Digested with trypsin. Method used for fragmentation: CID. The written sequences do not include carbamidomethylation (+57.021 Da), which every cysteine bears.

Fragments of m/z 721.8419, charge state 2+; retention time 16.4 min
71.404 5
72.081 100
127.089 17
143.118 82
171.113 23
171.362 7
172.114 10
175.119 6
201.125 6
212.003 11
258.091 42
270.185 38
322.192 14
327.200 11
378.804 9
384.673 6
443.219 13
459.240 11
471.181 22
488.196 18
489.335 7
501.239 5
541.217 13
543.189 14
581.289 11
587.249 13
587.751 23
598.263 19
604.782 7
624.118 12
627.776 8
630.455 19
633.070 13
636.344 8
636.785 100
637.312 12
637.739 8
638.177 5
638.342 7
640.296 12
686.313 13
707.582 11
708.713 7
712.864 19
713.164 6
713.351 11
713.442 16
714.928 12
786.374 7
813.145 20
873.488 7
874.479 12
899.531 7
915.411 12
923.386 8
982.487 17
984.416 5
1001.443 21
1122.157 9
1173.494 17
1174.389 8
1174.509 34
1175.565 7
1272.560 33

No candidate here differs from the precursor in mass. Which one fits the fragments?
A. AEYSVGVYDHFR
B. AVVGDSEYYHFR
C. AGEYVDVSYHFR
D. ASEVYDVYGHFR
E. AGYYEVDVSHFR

Final answer: B, AVVGDSEYYHFR.

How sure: high
Peak annotations: 175.119 y1 | 322.192 y2 | 459.240 y3 | 1001.443 y7 | 1173.494 y9 | 587.249 y9++ | 1272.560 y10 | 636.785 y10++ | 686.313 y11++ | 171.113 b2 | 270.185 b3 | 327.200 b4 | 984.416 b9 | 627.776 y10-H2O++ | 640.296 b7-H2O | 143.118 a2 | 72.081 imm. V